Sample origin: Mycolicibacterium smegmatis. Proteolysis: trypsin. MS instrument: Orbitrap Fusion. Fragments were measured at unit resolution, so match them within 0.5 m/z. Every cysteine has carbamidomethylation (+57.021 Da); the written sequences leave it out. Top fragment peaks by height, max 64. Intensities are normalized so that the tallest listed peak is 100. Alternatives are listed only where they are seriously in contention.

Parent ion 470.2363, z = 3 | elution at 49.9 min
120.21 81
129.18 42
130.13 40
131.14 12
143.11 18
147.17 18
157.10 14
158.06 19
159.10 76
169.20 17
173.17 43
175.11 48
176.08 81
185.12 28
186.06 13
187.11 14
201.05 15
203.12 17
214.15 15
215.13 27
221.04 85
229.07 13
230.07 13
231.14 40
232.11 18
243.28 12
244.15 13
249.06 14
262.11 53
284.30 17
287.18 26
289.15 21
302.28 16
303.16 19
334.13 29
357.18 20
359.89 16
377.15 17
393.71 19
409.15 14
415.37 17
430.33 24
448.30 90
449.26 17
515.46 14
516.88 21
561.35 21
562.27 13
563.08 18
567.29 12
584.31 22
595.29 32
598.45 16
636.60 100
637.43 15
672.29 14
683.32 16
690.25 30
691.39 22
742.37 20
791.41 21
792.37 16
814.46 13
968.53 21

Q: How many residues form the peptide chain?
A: 11 residues long.

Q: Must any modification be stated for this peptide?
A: None.

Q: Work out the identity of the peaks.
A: y1 175.11 | y3 377.15 | y4 448.30 | y5 595.29 | y6 742.37 | y8 968.53 | y9++ 563.08 | y10++ 636.60 | b2++ 143.11 | b3++ 221.04 | b5++ 334.13 | b6 814.46 | b8++ 516.88 | y1-H2O 157.10 | y4-H2O 430.33 | immonium F 120.21 | y4 13C 449.26

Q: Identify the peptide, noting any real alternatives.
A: HFRPEFFAAMR - secure

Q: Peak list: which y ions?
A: y1, y3, y4, y5, y6, y8, y9 and y10.